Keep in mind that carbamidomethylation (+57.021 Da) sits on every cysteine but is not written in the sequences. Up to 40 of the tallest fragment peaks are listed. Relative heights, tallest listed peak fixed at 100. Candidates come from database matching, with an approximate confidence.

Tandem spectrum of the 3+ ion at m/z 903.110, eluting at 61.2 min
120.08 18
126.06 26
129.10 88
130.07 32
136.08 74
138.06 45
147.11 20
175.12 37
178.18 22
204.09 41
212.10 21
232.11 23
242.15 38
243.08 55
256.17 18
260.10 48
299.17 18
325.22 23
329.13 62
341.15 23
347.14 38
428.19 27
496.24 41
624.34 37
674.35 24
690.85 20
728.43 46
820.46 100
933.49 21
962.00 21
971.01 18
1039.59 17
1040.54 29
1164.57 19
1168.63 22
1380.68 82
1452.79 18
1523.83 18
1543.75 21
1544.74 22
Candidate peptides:
1. GW(+15.99)SVLQADKYYPNEGYPVKGYEK [possible, 40%]
2. other [possible, 60%]
Peak annotations: 129.10: y(1)-H2O, 136.08: Imm-Y, 147.11: y(1), 212.10: internal-PN, 232.11: a(2), 242.15: internal-LQ, 260.10: b(2), 325.22: internal-PVK, 329.13: b(3)-H2O, 341.15: internal-PNE, 347.14: b(3), 428.19: b(4)-H2O, 496.24: y(4), 624.34: y(5), 674.35: internal-PVKGYE, 690.85: y(12)^2, 820.46: y(7), 1040.54: y(9), 1164.57: b(10), 1380.68: y(12), 1543.75: y(13), 1544.74: y(13) iso1

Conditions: Digestion enzyme: trypsin. Instrument: Orbitrap Fusion Lumos, HCD.